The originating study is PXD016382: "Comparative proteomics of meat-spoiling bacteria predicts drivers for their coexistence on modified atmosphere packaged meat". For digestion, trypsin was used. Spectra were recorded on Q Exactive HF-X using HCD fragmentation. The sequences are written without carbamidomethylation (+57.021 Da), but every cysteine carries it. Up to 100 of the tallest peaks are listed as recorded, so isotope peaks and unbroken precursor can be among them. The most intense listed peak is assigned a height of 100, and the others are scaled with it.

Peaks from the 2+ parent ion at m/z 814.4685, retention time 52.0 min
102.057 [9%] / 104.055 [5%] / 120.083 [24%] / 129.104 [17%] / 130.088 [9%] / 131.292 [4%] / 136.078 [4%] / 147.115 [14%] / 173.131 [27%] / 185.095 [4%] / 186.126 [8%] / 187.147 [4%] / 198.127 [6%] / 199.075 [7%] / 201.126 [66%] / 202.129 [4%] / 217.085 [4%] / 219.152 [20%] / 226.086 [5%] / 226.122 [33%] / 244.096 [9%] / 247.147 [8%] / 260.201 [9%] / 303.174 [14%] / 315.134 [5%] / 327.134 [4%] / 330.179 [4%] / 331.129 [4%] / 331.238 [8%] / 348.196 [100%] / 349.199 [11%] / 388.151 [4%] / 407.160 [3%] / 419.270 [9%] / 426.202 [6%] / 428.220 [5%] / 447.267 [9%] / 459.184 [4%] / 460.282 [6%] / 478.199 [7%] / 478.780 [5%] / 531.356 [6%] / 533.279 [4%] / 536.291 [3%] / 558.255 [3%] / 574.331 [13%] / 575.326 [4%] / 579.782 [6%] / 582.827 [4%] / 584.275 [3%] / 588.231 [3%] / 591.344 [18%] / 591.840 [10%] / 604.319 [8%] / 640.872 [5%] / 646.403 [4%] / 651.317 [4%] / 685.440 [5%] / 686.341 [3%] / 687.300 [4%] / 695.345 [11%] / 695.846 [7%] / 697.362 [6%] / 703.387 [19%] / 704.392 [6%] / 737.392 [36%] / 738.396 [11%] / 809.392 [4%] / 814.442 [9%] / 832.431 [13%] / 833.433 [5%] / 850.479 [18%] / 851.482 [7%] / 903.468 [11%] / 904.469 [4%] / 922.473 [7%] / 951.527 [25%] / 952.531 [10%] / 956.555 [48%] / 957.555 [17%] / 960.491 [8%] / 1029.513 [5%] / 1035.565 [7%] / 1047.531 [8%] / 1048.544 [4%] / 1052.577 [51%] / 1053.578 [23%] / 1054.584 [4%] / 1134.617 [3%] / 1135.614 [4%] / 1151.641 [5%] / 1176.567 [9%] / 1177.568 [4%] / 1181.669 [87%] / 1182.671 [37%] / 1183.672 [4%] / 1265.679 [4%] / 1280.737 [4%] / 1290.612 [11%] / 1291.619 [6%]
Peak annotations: 120.08 = immonium F, 129.10 = y1-H2O+, 130.09 = y1-NH3+, 147.12 = y1+, 173.13 = a2+, 198.13 = PQ-CO internal, 201.13 = b2+, 202.13 = b2+ 13C, 219.15 = VF-CO internal, 226.12 = PQ internal, 247.15 = VF internal, 260.20 = y2+, 348.20 = b3+, 349.20 = b3+ 13C, 419.27 = a4+, 426.20 = PNVD internal, 447.27 = b4+, 478.78 = y9++, 531.36 = y5+, 536.29 = PQPNV internal, 582.83 = y11-NH3++, 584.28 = PNVDSA internal, 640.87 = y12++, 651.32 = PQPNVD internal, 956.56 = y9+, 957.56 = y9+ 13C, 1181.67 = y11+, 1182.67 = y11+ 13C, 1183.67 = y11+ 13C2, 1280.74 = y12+
Peptide call: TVFVPQPNVDSAIIK
Confidence: 0.98
Mods: none | Chemical formula: C75H122N18O22 | Cleavages seen: 7 of 14 | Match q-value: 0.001 | Measured neutral mass: 1626.922 Da | Residues whose order the peaks leave open: T1-V2, P5-Q6, P7-D10, S11-I13
Looks chimeric with: KFEQAVEAGSENVTTLYNEAIK, charge 3, m/z 814.42; its peaks: 331.24 = y3+, 460.28 = y4+, 533.28 = b4+, 574.33 = y5+, 604.32 = b5+, 703.39 = b6+, 737.39 = y6+, 832.43 = b7+, 850.48 = y7+, 903.47 = b8+, 951.53 = y8+, 960.49 = b9+, 1047.53 = b10+, 1052.58 = y9+, 1151.64 = y10+, 1176.57 = b11+, 1290.61 = b12+